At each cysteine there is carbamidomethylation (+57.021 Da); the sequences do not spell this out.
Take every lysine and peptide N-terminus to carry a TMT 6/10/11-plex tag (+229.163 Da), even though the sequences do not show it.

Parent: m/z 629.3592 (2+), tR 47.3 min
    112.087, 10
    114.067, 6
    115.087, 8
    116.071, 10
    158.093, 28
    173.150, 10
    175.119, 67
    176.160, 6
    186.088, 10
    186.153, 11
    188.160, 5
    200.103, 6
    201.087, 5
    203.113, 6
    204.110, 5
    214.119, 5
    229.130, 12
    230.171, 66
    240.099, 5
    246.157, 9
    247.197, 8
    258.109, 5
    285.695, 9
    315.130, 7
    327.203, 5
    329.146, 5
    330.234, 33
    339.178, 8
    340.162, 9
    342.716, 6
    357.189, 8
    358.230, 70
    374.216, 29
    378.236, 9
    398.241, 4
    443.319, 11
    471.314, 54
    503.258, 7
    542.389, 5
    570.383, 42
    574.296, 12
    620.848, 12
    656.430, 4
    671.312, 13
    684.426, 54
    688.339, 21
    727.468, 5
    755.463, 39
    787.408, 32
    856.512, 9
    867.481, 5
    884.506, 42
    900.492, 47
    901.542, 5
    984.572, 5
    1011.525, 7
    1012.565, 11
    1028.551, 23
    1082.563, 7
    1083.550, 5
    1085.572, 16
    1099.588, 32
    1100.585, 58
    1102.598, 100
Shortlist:
1. QLVNAEQAR (prob. 99%)
Modifications: only the fixed ones | Molecular formula: C50[13C]4H93N16[15N]O17 | Monoisotopic mass: 1256.7040 Da | Error: -0.1 ppm | Matched intensity: 69% | Backbone bonds with an ion: 8 of 8 | Protein: LD25575p (P58IPK, Q9VHA8) | Protein positions: 274-282 | Residues the ladder does not order: none
Peaks accounted for:
R-NH3 immonium 112.09
y1-NH3 158.09
y1 175.12
int. NA 186.09
int. QA 200.10
int. AE 201.09
int. VN 214.12
y2-NH3 229.13
intact tag 230.17
int. EQ-H2O 240.10
y2 246.16
int. EQ 258.11
int. NAE 315.13
int. LVN 327.20
int. AEQ 329.15
a1 330.23
y3-NH3 357.19
b1 358.23
y3 374.22
int. LVNA 398.24
a2 443.32
b2 471.31
y4 503.26
a3 542.39
b3 570.38
y5 574.30
prec-NH3 2+ 620.85
a4 656.43
y6-NH3 671.31
b4 684.43
y6 688.34
a5 727.47
b5 755.46
y7 787.41
a6 856.51
b6-NH3 867.48
b6 884.51
y8 900.49
a7 984.57
b7 1012.57

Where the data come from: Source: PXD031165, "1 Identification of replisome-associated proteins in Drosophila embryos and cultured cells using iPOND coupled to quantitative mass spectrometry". The material is from Drosophila melanogaster. Sample details: extract: iPOND streptavidin pull-down of EdU-labelled nascent chromatin; multiplexed conditions: EdU pulse and thymidine chase replicates. Enzyme used for proteolysis: trypsin. Fragmentation technique: HCD.